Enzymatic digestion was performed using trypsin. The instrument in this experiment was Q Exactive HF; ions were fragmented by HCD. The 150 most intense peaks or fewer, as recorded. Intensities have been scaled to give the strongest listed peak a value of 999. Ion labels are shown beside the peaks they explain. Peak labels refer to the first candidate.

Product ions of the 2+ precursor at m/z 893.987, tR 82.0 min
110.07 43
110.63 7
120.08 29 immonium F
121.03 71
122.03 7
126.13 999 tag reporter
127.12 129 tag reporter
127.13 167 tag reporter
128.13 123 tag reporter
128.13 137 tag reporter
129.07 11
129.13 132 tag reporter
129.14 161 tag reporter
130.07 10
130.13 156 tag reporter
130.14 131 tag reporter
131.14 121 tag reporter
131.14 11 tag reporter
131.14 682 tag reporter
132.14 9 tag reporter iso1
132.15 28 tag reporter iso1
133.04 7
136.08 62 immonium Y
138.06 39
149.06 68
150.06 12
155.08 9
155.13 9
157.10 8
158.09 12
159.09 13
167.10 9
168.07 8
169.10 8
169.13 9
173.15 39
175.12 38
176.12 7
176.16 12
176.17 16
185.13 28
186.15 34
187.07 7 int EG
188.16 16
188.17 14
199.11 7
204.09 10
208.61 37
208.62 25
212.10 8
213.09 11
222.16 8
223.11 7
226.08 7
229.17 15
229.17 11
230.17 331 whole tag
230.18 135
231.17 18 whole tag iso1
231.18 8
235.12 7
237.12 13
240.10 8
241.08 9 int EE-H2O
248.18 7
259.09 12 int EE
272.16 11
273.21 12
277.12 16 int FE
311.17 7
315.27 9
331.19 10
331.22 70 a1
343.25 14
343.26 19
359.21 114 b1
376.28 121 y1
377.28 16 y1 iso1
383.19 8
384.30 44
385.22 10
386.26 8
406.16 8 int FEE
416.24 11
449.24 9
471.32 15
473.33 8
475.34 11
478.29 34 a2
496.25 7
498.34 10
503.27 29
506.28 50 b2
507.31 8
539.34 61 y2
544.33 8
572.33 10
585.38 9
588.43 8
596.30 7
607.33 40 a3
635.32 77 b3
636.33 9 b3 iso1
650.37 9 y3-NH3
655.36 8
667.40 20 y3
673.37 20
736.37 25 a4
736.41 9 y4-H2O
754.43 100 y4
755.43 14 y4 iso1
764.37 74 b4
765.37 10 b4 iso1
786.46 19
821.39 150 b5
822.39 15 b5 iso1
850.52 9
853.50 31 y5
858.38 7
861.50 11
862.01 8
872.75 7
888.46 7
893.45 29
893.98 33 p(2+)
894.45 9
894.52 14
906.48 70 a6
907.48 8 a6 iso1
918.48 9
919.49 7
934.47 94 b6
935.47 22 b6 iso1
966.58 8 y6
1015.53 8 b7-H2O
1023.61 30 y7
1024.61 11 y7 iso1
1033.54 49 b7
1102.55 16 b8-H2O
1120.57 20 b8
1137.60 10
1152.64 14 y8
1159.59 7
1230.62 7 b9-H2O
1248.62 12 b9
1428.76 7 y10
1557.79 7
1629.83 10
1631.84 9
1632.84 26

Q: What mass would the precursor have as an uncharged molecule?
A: The neutral mass is 1785.959 Da, from (m/z − 1.00728) × 2.

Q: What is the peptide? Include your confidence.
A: (+229.16)-EFEEGLVSQYK(+229.16)
Posterior probability: 0.99
Could also be: none close

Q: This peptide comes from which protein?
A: Nucleolar complex protein 3 homolog (NOC3L, Q8WTT2), residues 296 to 306.

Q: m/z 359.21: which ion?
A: At m/z 359.21 the ion is b1, which denotes the first residue (E), charge 1+.

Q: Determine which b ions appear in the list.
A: b1, b2, b3, b4, b5, b6, b7, b8 and b9.

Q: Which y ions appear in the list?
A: y1, y2, y3, y4, y5, y6, y7, y8 and y10.